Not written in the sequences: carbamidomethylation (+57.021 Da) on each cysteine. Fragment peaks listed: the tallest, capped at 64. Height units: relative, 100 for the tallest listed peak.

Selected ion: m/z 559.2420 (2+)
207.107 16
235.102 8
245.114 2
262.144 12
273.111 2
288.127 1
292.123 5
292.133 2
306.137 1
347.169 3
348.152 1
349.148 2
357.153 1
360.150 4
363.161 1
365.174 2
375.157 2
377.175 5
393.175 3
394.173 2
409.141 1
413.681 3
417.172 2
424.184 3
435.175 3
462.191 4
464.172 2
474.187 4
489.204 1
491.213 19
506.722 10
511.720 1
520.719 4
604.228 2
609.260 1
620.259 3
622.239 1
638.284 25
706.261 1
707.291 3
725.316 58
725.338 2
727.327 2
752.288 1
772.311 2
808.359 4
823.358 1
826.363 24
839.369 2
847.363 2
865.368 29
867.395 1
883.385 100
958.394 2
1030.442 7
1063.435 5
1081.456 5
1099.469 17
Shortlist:
1. SFGTSFNDSR (confidence 99%)
PTMs: none
Chemical formula: C47H68N14O18
Calculated mass: 1116.4836 Da
Precursor mass error: -12.7 ppm
Backbone bonds with an ion: 7 of 9
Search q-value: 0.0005
Neutral mass: 1116.469 Da
Residues the ladder does not order: D8-R10
Fragment assignments: 377.18 [y3], 491.21 [y4], 638.28 [y5], 725.32 [y6], 363.16 [y6++], 826.36 [y7], 413.68 [y7++], 883.39 [y8], 1030.44 [y9], 235.10 [b2], 292.12 [b3], 393.18 [b4], 360.15 [y3-NH3], 474.19 [y4-NH3], 808.36 [y7-H2O], 865.37 [y8-H2O], 506.72 [y9-H2O++], 462.19 [b5-H2O], 609.26 [b6-H2O], 349.15 [internal-SFN], 464.17 [internal-SFND]

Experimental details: Digestion: trypsin.